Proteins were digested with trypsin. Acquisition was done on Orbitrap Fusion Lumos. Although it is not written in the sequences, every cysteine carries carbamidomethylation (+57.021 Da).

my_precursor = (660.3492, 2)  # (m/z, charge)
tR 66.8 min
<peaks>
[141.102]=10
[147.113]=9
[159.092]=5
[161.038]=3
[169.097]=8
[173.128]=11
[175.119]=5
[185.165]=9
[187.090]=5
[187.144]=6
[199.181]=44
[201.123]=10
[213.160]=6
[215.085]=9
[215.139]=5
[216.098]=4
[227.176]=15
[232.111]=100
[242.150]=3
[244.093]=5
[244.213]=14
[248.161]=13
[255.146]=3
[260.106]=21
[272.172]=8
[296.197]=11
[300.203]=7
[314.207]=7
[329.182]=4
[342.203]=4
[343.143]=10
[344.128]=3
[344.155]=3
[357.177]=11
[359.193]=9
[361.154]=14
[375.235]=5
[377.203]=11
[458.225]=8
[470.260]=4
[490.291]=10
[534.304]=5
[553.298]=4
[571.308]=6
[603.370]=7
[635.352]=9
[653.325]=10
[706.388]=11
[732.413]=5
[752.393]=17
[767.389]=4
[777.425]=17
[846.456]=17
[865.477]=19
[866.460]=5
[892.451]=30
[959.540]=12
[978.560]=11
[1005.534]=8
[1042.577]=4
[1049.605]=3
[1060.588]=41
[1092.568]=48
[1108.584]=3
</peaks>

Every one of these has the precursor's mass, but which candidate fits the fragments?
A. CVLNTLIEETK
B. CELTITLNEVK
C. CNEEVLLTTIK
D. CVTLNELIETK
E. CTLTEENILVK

D. Ion types: b and y; matched: 6 for A, 1 for B, 1 for C, 11 for D and 1 for E.

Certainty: very high, 99%
Annotated peaks: y1 (147.113); a2 (232.111); y2 (248.161); b2 (260.106); int(TLN) (329.182); b3-18 (343.143); int(LNE) (357.177); y3-18 (359.193); b3 (361.154); y3 (377.203); int(TLNE) (458.225); int(LNEL) (470.260); y4 (490.291); y5 (603.370); y6 (732.413); y7 (846.456); y8 (959.540); y9-18 (1042.577); y9 (1060.588)
Probable co-eluting peptide: LISIDAATYVPR (2+), giving y1 (175.119); b2 (227.176); y2 (272.172); b3 (314.207); y4 (534.304); y5 (635.352); y6 (706.388); y7 (777.425); y8 (892.451); y9 (1005.534); y10 (1092.568)